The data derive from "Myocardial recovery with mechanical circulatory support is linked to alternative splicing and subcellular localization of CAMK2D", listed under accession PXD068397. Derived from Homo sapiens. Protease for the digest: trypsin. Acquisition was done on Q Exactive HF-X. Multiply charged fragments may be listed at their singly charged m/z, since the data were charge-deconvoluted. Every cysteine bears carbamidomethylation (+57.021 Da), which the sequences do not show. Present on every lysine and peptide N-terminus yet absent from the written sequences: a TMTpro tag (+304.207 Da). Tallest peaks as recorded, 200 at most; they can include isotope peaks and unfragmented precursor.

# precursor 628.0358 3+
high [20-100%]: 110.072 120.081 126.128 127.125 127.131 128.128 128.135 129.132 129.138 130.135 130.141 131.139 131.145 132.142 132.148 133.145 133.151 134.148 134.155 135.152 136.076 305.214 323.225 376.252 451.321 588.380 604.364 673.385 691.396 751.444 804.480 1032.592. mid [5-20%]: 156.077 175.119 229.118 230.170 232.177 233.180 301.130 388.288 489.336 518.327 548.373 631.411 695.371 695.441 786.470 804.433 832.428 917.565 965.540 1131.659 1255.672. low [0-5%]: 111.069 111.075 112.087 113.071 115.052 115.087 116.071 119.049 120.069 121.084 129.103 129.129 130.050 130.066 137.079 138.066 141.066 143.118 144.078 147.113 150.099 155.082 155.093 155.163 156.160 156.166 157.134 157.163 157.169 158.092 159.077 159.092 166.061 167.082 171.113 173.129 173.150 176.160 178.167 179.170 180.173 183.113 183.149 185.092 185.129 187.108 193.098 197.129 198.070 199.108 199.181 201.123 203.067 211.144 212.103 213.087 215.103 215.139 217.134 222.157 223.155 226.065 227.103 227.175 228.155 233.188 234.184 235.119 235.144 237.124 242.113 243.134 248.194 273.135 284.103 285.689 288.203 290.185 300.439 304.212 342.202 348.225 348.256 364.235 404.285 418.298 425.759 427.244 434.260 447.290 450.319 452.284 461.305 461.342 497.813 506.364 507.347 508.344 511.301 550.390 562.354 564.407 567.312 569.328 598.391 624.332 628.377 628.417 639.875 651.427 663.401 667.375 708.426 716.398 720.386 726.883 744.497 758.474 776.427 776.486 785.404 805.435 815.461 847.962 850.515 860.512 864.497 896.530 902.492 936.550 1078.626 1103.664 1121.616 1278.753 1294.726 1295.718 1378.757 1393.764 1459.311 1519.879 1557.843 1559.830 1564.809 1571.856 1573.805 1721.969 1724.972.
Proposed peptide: ALN[+0.9840]SIIDVYHK
How sure: 0.99
Modified residues: deamidation on N3
Molecular formula: C74[13C]14H142N16[15N]4O24
Calculated mass: 1881.0857 Da
Explained intensity: 83%
Bonds covered: 10 of 10
Organism: Homo sapiens
Residues the ladder does not order: none
Annotation:
imm. H 110.072
reporter 130.141
reporter 132.142
reporter 130.135
reporter 133.145
y2 588.380
y1 451.321
reporter 131.145
reporter 135.152
reporter 129.138
reporter 131.139
reporter 132.148
reporter 134.155
reporter 127.131
reporter 128.135
reporter 129.132
reporter 128.128
reporter 134.148
reporter 126.128
reporter 133.151
b4 691.396
reporter 127.125
b5 804.480
b7 1032.592
tag ion 305.214
b3 604.364
imm. Y 136.076
y3 751.444
b1 376.252
b4-H2O 673.385
b2 489.336
YH internal 301.130
y5 965.540
LN[+0.9840] internal 229.118
b8 1131.659
b5-H2O 786.470
b6 917.565
a1 348.256
DV-CO internal 187.108
YH-CO internal 273.135
II-CO internal 199.181
y4 850.515
b10 2+ 716.398
SI internal 201.123
imm. H isotope 111.075
a4 663.401
a5 776.486
IID internal 342.202
SI-CO internal 173.129
II internal 227.175
b9 1294.726
y4 2+ 425.759
a2 461.342
y8 2+ 639.875
imm. Y isotope 137.079
y6 1078.626
SI-H2O internal 183.113
a8 1103.664
y9 1393.764
reporter 129.129
DV internal 215.103
N[+0.9840]S internal 203.067